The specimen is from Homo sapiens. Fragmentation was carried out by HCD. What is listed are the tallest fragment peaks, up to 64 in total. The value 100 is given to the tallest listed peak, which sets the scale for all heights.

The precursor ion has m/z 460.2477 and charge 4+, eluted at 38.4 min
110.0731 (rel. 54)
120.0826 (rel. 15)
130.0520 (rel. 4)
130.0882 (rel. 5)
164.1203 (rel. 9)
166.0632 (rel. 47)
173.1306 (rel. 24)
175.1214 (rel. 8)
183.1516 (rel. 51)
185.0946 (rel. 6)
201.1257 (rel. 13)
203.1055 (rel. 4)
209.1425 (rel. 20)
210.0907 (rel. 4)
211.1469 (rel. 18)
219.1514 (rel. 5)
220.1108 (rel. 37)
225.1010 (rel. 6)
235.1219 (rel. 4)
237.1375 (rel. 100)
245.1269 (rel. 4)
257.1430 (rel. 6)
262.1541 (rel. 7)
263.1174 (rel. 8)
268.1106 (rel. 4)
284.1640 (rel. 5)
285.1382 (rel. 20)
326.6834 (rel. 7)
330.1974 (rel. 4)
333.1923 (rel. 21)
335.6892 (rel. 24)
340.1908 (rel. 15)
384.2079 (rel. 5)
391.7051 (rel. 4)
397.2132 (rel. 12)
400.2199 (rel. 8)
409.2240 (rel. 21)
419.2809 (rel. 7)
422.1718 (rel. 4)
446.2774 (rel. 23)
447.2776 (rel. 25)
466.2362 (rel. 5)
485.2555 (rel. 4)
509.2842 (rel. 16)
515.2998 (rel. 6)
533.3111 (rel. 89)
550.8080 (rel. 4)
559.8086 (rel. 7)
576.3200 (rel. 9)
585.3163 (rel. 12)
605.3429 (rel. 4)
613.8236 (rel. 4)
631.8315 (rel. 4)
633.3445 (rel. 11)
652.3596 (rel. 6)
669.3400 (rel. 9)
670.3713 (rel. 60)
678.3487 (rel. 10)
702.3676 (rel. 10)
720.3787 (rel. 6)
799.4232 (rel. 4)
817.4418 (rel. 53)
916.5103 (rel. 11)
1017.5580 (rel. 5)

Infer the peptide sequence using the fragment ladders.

The 4+ precursor ion, m/z 460.2477, has neutral mass 1836.962 Da.

Beginning at water plus a proton (19.018), read the y ions from the C-terminus:
y1 175.1214: +156.1036 = R
y2 262.1541: +87.0327 = S
y3 333.1923: +71.0382 = A
y4 446.2774: +113.0851 = L/I
y5 533.3111: +87.0337 = S
y6 670.3713: +137.0602 = H
y7 817.4418: +147.0705 = F
y8 916.5103: +99.0685 = V
y9 1017.5580: +101.0477 = T
Last y ion to MH+: 820.41 = unidentified residues

b series from the N-terminal end, starting value H+ (1.007):
b2 237.1375: +236.1302 = a gap, perhaps H + V
b4 447.2776: +210.1401 = a gap, perhaps L/I + P
b5 576.3200: +129.0424 = E
b6 633.3445: +57.0245 = G
b7 720.3787: +87.0342 = S

Given the precursor mass, the b ion at 720.3787 and the y ion at 1017.5580 break bonds that are 101.04 apart: T

Partial sequence: <236.1302><210.1401>EGSTTVFHSLASR. L stands for leucine or isoleucine, which have the same mass.

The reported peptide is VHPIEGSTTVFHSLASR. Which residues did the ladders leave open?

236.1302 Da is VH, whose residues add up to 236.127.
210.1401 Da is PI, whose residues add up to 210.137.
Its calculated mass is 1836.948 Da, and the precursor gives 1836.962.

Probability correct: 99%
Annotation: Imm-H (110.0731); Imm-F (120.0826); internal TV-28 (173.1306); y1 (175.1214); internal PI-28 (183.1516); internal TT-18 (185.0946); internal TV (201.1257); internal TT (203.1055); a2 (209.1425); internal PI (211.1469); internal HS (225.1010); internal HP (235.1219); b2 (237.1375); y2-17 (245.1269); internal FH-28 (257.1430); y2 (262.1541); internal FH (285.1382); y6-18(2+) (326.6834); y3 (333.1923); y6(2+) (335.6892); internal PIE (340.1908); internal VFH (384.2079); internal PIEG (397.2132); y7-18(2+) (400.2199); y7(2+) (409.2240); a4 (419.2809); y4 (446.2774); b4 (447.2776); internal TVFH (485.2555); y9(2+) (509.2842); y5-18 (515.2998); y5 (533.3111); y10-18(2+) (550.8080); y10(2+) (559.8086); b5 (576.3200); y12(2+) (631.8315); b6 (633.3445); y6-18 (652.3596); y6 (670.3713); b7-18 (702.3676); b7 (720.3787); y7-18 (799.4232); y7 (817.4418); y8 (916.5103); y9 (1017.5580)